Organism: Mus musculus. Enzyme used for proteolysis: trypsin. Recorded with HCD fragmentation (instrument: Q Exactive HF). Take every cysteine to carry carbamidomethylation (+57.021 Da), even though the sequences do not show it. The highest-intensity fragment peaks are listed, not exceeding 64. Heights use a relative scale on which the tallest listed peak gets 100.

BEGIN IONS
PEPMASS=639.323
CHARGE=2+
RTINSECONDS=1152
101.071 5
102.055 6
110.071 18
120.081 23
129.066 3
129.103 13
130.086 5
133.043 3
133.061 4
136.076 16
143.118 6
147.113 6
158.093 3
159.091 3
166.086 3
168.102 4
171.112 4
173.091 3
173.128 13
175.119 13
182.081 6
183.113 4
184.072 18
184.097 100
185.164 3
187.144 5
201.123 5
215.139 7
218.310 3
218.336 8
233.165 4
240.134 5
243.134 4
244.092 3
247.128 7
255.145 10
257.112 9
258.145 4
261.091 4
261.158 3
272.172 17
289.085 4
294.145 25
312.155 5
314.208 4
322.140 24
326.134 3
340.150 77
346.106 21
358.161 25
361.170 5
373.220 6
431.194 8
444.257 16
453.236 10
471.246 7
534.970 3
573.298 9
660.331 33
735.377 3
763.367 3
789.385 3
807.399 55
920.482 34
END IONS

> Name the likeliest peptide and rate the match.
EK[Succinyl]IFSEATPR
Certainty: secure, 99%

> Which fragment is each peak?
y1 = 175.119, y2 = 272.172, y3 = 373.220, y4 = 444.257, y5 = 573.298, y6 = 660.331, y7 = 807.399, y8 = 920.482, b2 = 358.161, b3 = 471.246, y1-17 = 158.093, y2-17 = 255.145, y7-18 = 789.385, b2-18 = 340.150, b3-18 = 453.236, a1 = 102.055, int. AT = 173.091, int. IF-28 = 233.165, int. IF = 261.158, imm. F = 120.081